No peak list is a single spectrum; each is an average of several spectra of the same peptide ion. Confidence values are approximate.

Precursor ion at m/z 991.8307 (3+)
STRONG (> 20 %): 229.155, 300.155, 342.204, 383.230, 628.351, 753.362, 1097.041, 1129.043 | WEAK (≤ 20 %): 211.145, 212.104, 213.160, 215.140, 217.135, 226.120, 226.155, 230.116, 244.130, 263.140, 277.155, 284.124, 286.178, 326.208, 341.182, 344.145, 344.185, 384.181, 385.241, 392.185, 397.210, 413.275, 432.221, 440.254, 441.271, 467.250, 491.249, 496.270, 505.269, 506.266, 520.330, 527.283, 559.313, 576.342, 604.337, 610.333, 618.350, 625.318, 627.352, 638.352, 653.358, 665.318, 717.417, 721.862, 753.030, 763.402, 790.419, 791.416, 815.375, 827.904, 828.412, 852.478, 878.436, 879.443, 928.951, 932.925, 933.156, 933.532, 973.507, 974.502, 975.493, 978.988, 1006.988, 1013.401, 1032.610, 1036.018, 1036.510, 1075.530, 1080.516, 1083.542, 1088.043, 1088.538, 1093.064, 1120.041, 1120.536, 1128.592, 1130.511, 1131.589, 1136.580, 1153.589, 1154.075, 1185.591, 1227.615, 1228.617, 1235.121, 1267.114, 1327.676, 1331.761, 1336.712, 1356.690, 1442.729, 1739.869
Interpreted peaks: [(432.221, "y3"), (665.318, "y11++"), (1442.729, "y12"), (721.862, "y12++"), (827.904, "y14++"), (878.436, "y15++"), (928.951, "y16++"), (1006.988, "y18++"), (1080.516, "y19++"), (1129.043, "y20++"), (1185.591, "y21++"), (1267.114, "y22++"), (342.204, "b3"), (441.271, "b4"), (604.337, "b5"), (717.417, "b6"), (1097.041, "y20-CH4SO++"), (1120.041, "y20-H2O++"), (1120.536, "y20-NH3++"), (1153.589, "y21-CH4SO++"), (1235.121, "y22-CH4SO++"), (413.275, "a4"), (576.342, "a5"), (300.155, "internal TTP"), (491.249, "internal DLVY"), (828.412, "y14++ iso1"), (1154.075, "y21-CH4SO++ iso1")]
Putative peptide: LDLVYLPM(+15.99)GVTTPDIWGGNRTPEQER, probable
Modified residues: oxidation on M8
Share of listed intensity explained: 42%
Backbone bonds with an ion: 12 of 25
Order not fixed by the main ion series: L1-L3, G9-V10, P13-D14, W16-E23, Q24-R26

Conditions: Source organism: Escherichia coli. Acquired with HCD fragmentation.